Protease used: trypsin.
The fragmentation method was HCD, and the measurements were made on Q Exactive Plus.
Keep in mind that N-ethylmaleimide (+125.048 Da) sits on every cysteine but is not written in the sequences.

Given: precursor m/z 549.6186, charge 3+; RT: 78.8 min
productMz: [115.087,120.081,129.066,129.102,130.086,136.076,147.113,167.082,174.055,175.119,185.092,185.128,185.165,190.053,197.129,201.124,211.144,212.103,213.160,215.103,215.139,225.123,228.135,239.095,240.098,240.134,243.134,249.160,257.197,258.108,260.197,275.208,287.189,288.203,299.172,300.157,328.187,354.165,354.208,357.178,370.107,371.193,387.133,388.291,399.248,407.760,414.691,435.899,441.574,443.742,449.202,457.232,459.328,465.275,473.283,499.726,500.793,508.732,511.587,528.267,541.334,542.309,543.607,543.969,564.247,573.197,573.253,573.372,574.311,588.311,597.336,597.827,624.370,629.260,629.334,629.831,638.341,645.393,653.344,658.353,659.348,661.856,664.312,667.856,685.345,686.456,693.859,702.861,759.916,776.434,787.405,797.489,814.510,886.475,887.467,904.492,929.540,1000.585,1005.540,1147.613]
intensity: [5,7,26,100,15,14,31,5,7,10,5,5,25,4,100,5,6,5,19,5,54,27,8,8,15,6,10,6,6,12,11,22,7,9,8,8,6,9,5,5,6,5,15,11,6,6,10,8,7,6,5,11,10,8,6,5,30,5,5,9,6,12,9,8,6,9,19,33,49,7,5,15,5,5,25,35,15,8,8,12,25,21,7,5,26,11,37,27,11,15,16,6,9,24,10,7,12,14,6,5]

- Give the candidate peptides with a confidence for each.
  * EIEQM(+15.99)ADQINAIKK (confidence 0.99)

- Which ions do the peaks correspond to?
  129.102 y1-H2O, 130.086 y1-NH3, 147.113 y1, 215.139 a2, 225.123 b2-H2O, 243.134 b2, 257.197 y2-H2O, 275.208 y2, 287.189 y5++, 299.172 internal INA, 354.165 b3-H2O, 357.178 internal DQI, 371.193 internal IEQ, 388.291 y3, 399.248 y7-NH3++, 407.760 y7++, 459.328 y4, 465.275 y8++, 500.793 y9++, 542.309 y10-CH4SO++, 573.372 y5, 574.311 y10++, 629.260 b5-H2O, 629.334 y11-H2O++, 629.831 y11-NH3++, 638.341 y11++, 686.456 y6, 693.859 y12-H2O++, 702.861 y12++, 797.489 y7-NH3, 814.510 y7, 929.540 y8, 1000.585 y9, 1147.613 y10
Probably mixed in: VIVQADGQLR, charge 2, m/z 549.82; its peaks: 175.119 y1, 213.160 b2, 288.203 y2, 473.283 y4, 588.311 y5, 659.348 y6, 787.405 y7, 886.475 y8